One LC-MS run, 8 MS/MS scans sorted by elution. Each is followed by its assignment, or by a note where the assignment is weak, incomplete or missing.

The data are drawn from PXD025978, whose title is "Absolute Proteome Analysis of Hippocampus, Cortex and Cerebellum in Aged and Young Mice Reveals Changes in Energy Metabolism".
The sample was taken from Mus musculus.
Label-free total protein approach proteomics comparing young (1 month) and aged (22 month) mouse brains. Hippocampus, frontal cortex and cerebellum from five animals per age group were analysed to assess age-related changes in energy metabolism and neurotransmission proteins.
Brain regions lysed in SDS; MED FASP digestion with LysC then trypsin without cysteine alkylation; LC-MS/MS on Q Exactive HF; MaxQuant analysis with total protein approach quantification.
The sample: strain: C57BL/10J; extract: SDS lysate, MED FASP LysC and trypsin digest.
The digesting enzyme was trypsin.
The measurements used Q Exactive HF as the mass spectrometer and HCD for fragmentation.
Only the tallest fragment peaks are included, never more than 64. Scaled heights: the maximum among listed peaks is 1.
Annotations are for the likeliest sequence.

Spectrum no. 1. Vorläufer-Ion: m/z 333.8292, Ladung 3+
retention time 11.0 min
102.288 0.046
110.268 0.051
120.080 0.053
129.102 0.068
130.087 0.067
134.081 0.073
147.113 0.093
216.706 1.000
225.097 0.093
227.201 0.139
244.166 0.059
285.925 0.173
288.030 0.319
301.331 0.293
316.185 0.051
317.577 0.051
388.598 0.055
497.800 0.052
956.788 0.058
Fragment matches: no assignments
Suggested sequence: not identified

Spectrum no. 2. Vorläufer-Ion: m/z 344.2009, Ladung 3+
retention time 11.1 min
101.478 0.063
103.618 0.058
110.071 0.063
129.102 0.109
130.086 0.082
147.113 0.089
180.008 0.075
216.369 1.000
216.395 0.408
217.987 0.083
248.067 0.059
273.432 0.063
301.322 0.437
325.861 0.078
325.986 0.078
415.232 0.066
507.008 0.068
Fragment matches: no assignments
Suggested sequence: not identified

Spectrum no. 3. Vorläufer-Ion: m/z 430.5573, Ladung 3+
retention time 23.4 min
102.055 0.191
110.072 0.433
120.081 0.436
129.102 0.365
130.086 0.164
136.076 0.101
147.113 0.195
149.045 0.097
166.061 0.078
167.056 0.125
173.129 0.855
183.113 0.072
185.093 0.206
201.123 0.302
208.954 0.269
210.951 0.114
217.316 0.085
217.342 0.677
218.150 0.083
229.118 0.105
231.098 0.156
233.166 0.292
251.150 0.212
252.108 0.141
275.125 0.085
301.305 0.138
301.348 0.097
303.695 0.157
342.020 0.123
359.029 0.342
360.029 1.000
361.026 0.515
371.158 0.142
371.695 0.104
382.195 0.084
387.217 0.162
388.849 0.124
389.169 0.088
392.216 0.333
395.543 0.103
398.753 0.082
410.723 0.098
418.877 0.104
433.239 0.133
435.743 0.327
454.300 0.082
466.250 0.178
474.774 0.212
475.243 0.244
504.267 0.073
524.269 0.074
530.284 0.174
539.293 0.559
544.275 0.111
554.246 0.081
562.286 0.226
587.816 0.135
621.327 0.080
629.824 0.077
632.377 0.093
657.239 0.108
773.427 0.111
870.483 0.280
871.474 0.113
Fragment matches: y(1) 147.113; y(4)^2+ 303.695; y(7)^2+ 474.774; y(8)^2+ 539.293; y(9)^2+ 587.816; y(9)^3+ 392.216; y(1)-H2O 129.102; y(1)-NH3 130.086; y(8)-H2O^2+ 530.284; a(2) 185.093; imm. E 102.055; imm. F 120.081
Suggested sequence: DPEVNEFRRK
Conf.: fairly confident, 90%
Runners-up: n/a
Explained intensity: 24%
Cleavages seen: 5 of 9
Order not fixed by the main ion series: V4-E6, F7-R9

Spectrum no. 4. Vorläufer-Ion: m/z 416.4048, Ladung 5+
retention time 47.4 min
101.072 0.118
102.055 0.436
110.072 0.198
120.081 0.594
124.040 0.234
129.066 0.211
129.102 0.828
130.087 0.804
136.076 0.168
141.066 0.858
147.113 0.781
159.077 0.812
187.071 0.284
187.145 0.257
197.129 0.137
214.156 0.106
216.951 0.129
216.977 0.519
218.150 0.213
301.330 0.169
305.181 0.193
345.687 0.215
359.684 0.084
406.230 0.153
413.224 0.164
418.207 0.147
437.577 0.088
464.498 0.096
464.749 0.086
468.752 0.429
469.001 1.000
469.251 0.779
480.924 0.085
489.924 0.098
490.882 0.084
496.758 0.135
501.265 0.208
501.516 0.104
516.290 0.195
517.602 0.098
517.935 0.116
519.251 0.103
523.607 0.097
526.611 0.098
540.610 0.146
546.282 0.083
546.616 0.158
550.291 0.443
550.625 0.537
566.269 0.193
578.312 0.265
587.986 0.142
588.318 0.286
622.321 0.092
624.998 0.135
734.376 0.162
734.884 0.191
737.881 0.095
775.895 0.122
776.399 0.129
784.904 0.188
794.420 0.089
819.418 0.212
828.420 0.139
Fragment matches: no assignments
Suggested sequence: no peptide assigned

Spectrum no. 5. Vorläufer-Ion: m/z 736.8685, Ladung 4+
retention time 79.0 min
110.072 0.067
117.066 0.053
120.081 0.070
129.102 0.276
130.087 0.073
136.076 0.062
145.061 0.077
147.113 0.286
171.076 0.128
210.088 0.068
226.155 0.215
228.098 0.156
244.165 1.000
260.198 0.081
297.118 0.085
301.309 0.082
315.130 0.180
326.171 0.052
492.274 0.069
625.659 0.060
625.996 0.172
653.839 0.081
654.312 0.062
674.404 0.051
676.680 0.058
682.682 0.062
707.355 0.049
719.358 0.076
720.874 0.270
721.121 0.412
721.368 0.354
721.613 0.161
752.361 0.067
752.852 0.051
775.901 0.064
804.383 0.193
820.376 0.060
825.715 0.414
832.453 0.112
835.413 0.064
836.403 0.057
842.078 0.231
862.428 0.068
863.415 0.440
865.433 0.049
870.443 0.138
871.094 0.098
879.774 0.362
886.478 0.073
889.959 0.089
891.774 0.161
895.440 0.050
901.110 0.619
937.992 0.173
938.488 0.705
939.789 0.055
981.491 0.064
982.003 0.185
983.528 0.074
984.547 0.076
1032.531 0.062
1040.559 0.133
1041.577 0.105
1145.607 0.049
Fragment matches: no assignments
Suggested sequence: no peptide assigned

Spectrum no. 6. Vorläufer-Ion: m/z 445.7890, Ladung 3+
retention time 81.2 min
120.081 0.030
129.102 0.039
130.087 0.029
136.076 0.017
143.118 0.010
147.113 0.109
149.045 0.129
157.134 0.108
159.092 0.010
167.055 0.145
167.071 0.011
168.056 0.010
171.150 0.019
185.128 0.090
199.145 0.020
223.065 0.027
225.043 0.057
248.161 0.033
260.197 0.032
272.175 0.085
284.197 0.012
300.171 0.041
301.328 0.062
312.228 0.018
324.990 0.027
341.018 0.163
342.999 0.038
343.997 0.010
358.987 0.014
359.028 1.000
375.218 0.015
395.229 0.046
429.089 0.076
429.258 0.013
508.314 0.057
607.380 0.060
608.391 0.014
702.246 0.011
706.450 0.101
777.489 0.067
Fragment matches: no assignments
Suggested sequence: no reliable match

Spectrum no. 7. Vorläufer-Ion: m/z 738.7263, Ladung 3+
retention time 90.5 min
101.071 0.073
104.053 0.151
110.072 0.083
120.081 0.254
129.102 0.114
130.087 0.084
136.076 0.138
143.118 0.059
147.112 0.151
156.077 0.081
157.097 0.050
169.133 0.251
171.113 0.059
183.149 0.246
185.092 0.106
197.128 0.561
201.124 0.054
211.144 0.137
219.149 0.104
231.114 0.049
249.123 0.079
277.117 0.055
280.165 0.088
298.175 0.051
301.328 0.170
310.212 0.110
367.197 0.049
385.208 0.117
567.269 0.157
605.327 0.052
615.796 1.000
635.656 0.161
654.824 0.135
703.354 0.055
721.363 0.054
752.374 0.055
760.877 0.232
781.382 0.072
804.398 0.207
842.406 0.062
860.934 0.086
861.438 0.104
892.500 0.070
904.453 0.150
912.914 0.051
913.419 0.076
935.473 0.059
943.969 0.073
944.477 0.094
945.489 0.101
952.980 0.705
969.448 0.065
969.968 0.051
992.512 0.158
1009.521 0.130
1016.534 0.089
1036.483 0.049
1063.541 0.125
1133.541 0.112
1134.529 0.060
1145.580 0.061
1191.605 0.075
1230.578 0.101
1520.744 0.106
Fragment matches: no assignments
Suggested sequence: no peptide assigned

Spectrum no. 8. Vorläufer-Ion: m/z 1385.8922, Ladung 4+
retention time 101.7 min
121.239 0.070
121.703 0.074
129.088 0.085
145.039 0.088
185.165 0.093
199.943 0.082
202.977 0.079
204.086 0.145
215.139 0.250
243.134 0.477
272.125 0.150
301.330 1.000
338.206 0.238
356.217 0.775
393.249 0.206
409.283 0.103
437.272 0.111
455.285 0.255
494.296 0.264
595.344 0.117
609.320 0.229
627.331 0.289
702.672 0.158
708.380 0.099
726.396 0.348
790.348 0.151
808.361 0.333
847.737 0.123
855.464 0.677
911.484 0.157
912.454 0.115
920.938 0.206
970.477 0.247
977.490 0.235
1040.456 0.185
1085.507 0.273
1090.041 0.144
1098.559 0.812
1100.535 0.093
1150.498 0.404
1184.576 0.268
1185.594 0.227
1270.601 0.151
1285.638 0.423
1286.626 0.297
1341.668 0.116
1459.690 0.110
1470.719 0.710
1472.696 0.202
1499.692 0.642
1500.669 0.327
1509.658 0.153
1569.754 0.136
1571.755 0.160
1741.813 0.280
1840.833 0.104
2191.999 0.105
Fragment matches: no assignments
Suggested sequence: no peptide assigned